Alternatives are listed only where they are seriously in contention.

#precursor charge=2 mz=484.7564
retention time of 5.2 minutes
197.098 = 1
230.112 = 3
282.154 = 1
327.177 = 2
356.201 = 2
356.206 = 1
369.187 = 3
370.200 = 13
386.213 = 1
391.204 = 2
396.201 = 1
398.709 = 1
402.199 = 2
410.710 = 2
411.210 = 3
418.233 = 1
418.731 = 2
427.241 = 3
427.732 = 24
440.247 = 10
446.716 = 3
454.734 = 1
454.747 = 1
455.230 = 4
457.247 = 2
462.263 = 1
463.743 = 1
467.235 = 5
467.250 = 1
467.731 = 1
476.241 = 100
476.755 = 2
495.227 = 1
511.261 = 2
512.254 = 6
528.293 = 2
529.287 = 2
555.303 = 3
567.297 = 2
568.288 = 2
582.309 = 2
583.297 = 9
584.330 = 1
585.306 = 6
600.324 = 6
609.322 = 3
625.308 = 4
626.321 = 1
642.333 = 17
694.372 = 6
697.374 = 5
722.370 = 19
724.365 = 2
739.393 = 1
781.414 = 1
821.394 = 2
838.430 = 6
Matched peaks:
- 230.11: y2 +PN
- 386.21: y3 +R
- 457.25: y4 +A
- 528.29: y5 +A
- 585.31: y6 +G
- 642.33: y7 +G
- 327.18: b3 +(ac)-AGR
- 512.25: b6 +GGA
- 583.30: b7 +A
- 739.39: b8 +R
- 370.20: b8++
- 418.73: b9++ +P
- 369.19: y3-NH3
- 511.26: y5-NH3
- 568.29: y6-NH3
- 625.31: y7-NH3
- 781.41: y8-NH3
- 391.20: y8-NH3++
- 838.43: y9-NH3
- 495.23: b6-NH3
- 722.37: b8-NH3
- 476.24: precursor-NH3++
- 356.20: internal GAAR
Assignment: (ac)-AGRGGAARPN
How sure: 99%
Lower-ranked matches: n/a
Mods: acetylation on the N-terminus
Mass error: +3.6 ppm
Share of listed intensity explained: 66%
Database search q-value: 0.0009
From protein: Ras-related protein Rab-5C (Rab5c, P35278)
Position in protein: 2-11

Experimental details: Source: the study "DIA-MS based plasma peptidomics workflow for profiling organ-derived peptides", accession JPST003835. The sample is from Mus musculus. Experimental condition: material: kidney; extract: endogenous peptide extract. Digestion: none; peptides measured without protease treatment. Instrument for these spectra: timsTOF HT.